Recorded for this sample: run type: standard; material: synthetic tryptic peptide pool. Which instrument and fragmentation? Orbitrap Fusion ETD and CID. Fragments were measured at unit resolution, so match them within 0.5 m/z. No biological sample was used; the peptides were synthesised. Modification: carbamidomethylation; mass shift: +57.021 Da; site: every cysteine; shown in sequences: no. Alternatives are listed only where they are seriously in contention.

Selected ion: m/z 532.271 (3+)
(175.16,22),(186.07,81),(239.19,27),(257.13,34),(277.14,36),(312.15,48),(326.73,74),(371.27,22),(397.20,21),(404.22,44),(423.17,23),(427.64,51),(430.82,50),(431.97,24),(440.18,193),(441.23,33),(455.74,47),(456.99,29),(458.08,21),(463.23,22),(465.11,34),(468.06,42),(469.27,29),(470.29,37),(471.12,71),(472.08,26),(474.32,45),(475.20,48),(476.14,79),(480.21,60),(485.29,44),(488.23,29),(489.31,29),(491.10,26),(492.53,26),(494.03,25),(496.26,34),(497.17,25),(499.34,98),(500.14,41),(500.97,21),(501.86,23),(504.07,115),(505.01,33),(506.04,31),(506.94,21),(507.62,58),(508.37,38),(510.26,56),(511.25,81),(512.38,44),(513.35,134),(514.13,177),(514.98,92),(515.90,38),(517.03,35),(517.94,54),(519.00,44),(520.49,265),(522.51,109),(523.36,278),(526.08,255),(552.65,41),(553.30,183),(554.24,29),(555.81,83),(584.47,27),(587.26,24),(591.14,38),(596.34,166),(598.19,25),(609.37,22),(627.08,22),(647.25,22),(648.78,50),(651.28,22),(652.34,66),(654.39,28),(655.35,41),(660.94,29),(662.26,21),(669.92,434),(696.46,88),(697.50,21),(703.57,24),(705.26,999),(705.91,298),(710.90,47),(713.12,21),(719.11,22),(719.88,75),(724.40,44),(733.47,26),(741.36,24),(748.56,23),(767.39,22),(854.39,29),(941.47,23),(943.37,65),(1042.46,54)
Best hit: GKAFSYSSDVIQHR (confident)
Monoisotopic mass: 1593.7900 Da
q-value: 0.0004
Observed mass: 1593.791 Da
Ion assignments: 175.16 y1, 186.07 b2, 257.13 b3, 312.15 y2, 404.22 b4, 440.18 y3, 441.23 y3 isotope, 513.35 y13 3+ or b10-NH3 2+, 553.30 y4, 554.24 y4 isotope, 596.34 y10 2+, 652.34 y5, 669.92 y11 2+, 696.46 y12-H2O 2+, 705.26 y12 2+, 741.36 b7, 767.39 y6, 854.39 y7, 941.47 y8, 943.37 b9, 1042.46 b10